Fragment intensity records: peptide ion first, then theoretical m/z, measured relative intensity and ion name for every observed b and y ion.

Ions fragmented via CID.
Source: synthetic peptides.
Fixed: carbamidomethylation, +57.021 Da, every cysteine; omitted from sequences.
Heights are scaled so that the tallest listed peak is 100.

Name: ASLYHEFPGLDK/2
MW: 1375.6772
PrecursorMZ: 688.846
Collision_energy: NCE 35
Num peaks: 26
262.14 12 y2
272.16 4 b3
375.22 4 y3
432.25 8 y4
435.22 3 b4
471.74 58 y8^2
473.23 2 b8^2
501.74 2 b9^2
529.30 80 y5
553.27 37 y9^2
558.28 2 b10^2
572.28 29 b5
609.81 40 y10^2
615.79 1 b11^2
653.33 24 y11^2
676.37 60 y6
701.33 30 b6
805.41 74 y7
848.39 60 b7
942.47 100 y8
945.45 4 b8
1002.47 6 b9
1105.53 25 y9
1115.55 20 b10
1218.62 3 y10
1230.58 21 b11

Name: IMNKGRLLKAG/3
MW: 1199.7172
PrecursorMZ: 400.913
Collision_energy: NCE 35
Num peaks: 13
245.13 3 b2
272.65 4 b5^2
275.17 1 y3
329.22 2 y6^2
350.70 2 b6^2
357.73 4 y7^2
421.78 7 y8^2
478.80 100 y9^2
487.27 1 b4
501.34 4 y5
527.83 6 b9^2
544.29 61 b5
714.46 3 y7

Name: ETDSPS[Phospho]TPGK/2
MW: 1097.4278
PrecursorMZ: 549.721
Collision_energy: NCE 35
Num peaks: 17
204.13 2 y2
231.10 2 b2
301.19 45 y3
333.65 5 y6^2
346.12 2 b3
377.16 6 y7^2
402.23 4 y4
433.16 7 b4
434.68 2 y8^2
485.20 3 y9^2
569.23 14 y5
666.29 100 y6
697.21 2 b6
753.32 7 y7
798.26 3 b7
868.34 11 y8
952.33 2 b9

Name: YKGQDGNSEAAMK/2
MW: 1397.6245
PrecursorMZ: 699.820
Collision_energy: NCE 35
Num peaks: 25
278.15 8 y2
292.17 18 b2
325.15 3 b6^2
349.19 5 y3
420.23 19 y4
425.69 1 b8^2
477.25 1 b4
549.27 5 y5
561.25 2 b11^2
592.27 31 b5
618.29 26 y12^2
626.77 15 b12^2
636.30 12 y6
649.29 5 b6
750.35 2 y7
763.34 3 b7
807.37 56 y8
850.37 1 b8
922.39 27 y9
979.41 12 b9
1050.45 10 y10
1107.47 100 y11
1121.49 16 b11
1235.57 2 y12
1252.53 15 b12

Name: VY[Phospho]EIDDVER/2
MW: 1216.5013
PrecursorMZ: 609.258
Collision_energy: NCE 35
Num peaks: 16
175.12 5 y1
304.16 14 y2
343.11 59 b2
403.23 27 y3
472.15 77 b3
518.26 39 y4
559.72 19 y8^2
585.23 30 b4
633.28 93 y5
700.26 18 b5
746.37 59 y6
815.29 12 b6
875.41 100 y7
914.35 5 b7
1043.40 8 b8
1118.44 28 y8

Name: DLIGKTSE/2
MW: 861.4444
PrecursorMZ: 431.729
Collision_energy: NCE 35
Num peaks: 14
148.06 2 y1
229.12 59 b2
235.09 2 y2
317.67 10 y6^2
336.14 2 y3
342.20 36 b3
358.20 1 b7^2
374.22 2 y7^2
399.22 12 b4
464.24 2 y4
521.26 86 y5
527.32 2 b5
634.34 100 y6
715.40 4 b7